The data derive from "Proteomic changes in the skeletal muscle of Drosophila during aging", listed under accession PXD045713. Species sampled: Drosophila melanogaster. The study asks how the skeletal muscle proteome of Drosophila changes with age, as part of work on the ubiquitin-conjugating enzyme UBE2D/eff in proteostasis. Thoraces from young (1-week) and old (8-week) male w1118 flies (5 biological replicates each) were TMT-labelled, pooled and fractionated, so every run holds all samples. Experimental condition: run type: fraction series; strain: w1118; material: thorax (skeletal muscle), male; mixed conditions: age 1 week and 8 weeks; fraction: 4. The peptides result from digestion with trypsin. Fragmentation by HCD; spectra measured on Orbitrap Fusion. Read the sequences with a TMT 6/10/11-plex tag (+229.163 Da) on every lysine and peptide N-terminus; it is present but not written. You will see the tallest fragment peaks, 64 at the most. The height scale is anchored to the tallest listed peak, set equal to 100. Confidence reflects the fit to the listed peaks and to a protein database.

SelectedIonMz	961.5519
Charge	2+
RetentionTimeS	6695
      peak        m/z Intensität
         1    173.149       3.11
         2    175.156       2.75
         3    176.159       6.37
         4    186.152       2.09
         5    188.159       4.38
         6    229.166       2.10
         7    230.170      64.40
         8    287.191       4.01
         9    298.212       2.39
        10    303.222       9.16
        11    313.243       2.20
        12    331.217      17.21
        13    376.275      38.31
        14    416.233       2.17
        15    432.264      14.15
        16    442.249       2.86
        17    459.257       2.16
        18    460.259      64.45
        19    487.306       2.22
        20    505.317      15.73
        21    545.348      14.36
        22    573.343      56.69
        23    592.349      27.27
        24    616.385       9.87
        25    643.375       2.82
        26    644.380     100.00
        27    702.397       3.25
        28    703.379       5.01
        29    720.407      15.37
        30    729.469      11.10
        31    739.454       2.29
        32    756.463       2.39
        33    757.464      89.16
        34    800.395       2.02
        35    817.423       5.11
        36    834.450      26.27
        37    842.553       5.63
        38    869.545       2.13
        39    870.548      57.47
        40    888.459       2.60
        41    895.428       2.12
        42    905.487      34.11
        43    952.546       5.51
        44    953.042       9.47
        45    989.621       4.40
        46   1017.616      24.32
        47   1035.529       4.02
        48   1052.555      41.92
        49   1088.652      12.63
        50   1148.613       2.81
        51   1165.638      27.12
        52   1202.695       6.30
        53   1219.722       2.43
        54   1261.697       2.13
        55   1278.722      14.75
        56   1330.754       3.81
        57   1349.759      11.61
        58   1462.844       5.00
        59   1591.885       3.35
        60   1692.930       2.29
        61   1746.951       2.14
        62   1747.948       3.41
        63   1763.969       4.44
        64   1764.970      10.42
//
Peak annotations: 376.275 (y1), 505.317 (y2), 592.349 (y3), 720.407 (y4), 834.450 (y5), 905.487 (y6), 1052.555 (y7), 1165.638 (y8), 1278.722 (y9), 1349.759 (y10), 1462.844 (y11), 1591.885 (y12), 331.217 (b1), 460.259 (b2), 573.343 (b3), 644.380 (b4), 757.464 (b5), 870.548 (b6), 1017.616 (b7), 1088.652 (b8), 1202.695 (b9), 1330.754 (b10), 487.306 (y2-H2O), 702.397 (y4-H2O), 703.379 (y4-NH3), 817.423 (y5-NH3), 888.459 (y6-NH3), 1035.529 (y7-NH3), 1148.613 (y8-NH3), 1261.697 (y9-NH3), 442.249 (b2-H2O), 739.454 (b5-H2O), 303.222 (a1), 432.264 (a2), 545.348 (a3), 616.385 (a4), 729.469 (a5), 842.553 (a6), 989.621 (a7), 952.546 (p-H2O++), 953.042 (p-NH3++), 298.212 (int LAL), 230.170 (cleaved tag)
Hits:
1. TELALLFANQSEK 0.99
Formula: C81[13C]8H146N18[15N]2O26
Calculated monoisotopic mass: 1921.0926 Da
Explained intensity: 93%
Precursor neutral mass: 1921.089 Da